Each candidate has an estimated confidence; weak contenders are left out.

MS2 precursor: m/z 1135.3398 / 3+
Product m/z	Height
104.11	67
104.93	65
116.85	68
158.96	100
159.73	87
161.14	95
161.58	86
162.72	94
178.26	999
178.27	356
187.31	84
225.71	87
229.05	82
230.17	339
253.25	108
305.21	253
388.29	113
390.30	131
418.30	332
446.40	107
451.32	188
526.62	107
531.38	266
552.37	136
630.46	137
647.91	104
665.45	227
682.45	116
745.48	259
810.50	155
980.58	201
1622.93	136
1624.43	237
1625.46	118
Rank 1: (tmtpro)-ILVDVEK(tmtpro)VDWDK(tmtpro)AWEITK(tmtpro)
Estimated confidence: firm, 99%
Chemical formula: C134[13C]28H259N27[15N]8O42
Error: +2.0 ppm
Explained intensity: 38%
Backbone bonds with an ion: 9 of 17
Protein's organism: Mus musculus
Fragment matches: 305.21 intact tag, 390.30 a1, 418.30 b1, 451.32 y1, 531.38 b2, 552.37 y2, 630.46 b3, 665.45 y3, 745.48 b4, 810.50 b9 2+, 980.58 y5

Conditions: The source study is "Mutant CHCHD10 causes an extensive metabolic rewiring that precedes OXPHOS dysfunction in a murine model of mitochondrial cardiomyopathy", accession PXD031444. Material from Mus musculus was analysed. Recorded for this sample: material: heart. The protein sample was treated with trypsin for digestion. The instrument in this experiment was Orbitrap Fusion Lumos; ions were fragmented by HCD.